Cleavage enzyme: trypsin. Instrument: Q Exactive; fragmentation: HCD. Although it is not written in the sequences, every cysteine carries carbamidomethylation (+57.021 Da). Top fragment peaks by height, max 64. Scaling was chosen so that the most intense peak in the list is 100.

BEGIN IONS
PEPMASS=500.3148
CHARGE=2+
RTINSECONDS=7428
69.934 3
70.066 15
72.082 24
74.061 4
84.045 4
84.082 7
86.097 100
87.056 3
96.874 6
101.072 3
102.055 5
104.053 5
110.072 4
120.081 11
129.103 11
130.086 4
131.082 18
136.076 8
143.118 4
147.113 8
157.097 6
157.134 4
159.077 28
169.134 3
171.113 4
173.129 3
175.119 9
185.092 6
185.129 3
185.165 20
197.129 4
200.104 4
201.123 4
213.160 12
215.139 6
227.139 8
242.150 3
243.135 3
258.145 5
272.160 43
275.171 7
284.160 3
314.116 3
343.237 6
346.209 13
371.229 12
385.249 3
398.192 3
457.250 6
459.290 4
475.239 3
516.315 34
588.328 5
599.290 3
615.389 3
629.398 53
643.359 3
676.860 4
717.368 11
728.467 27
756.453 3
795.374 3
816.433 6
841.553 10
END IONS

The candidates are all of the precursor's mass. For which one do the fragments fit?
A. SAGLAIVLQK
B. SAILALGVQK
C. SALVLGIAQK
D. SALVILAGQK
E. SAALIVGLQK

Answer C: SALVLGIAQK.

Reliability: 99%
Marked peaks: [(147.113, "y1"), (275.171, "y2"), (346.209, "y3"), (459.290, "y4"), (516.315, "y5"), (629.398, "y6"), (728.467, "y7"), (841.553, "y8"), (159.077, "b2"), (272.160, "b3"), (371.229, "b4"), (129.103, "y1-18"), (130.086, "y1-17"), (258.145, "y2-17"), (131.082, "a2"), (143.118, "LG-28 internal"), (157.134, "AL-28 internal"), (171.113, "LG internal"), (185.129, "AL internal"), (185.165, "LV-28 internal"), (200.104, "AQ internal"), (213.160, "LV internal"), (242.150, "GIA internal"), (72.082, "immonium V"), (84.045, "immonium Q-17"), (84.082, "immonium K-17"), (86.097, "immonium L/I"), (101.072, "immonium Q")]